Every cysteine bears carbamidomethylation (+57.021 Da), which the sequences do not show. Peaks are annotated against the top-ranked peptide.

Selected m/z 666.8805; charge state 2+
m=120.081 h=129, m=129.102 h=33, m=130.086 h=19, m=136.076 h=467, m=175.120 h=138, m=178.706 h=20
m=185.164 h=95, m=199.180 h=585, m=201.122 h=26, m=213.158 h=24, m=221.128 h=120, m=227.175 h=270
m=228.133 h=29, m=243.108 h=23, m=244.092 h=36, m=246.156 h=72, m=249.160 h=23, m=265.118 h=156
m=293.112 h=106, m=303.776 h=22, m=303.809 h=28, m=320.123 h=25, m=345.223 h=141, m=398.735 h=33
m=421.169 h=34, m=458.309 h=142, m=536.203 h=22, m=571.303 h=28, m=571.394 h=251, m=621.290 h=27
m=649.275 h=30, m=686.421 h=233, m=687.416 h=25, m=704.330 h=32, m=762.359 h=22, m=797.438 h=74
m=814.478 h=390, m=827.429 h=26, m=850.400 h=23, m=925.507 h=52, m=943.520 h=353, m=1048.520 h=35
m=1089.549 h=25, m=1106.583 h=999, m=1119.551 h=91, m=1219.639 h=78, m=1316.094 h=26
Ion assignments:
175.120,y1+
246.156,y2+
345.223,y3+
458.309,y4+
571.394,y5+
686.421,y6+
814.478,y7+
943.520,y8+
1106.583,y9+
227.175,b2+
762.359,b6+
398.735,y7-H2O++
925.507,y8-H2O+
1089.549,y9-NH3+
199.180,a2+
185.164,internal-IV-CO
213.158,internal-IV
244.092,internal-QD
265.118,internal-YE-CO
293.112,internal-YE
421.169,internal-YEQ
136.076,immonium Y
Match: IIYEQDLIVAR
Estimated confidence: 99%
Could also be: none close
Precursor mass error: +1.2 ppm; From protein: ATP-binding protein Uup (uup, P43672); Position in protein: 60-70; Precursor neutral mass: 1331.746 Da

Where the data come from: Source species: Escherichia coli. The study repurposes the Citrobacter freundii propanediol utilisation (Pdu) microcompartment, expressed in Escherichia coli, to package a specified DNA segment via an engineered LacI repressor targeted into the shell lumen. Twin-Strep-tagged microcompartments were affinity-purified, separated by SDS-PAGE, and selected gel bands were analysed by mass spectrometry to identify shell proteins and the PduD(1-18)-LacI-EGFP fusion. Sample details: strain: JW0336 (Keio collection, lacI deletion); material: affinity-purified Pdu microcompartments; treatment: L-arabinose induction; dose: 0.4% L-arabinose; time: 1 h induction; medium: M9 minimal medium with 0.2% glucose; extract: SDS-PAGE gel band tryptic digest; method: nanoLC C18, solariX XR FT-ICR, HCD MS/MS. Protease: trypsin. Note that fragmentation was by HCD.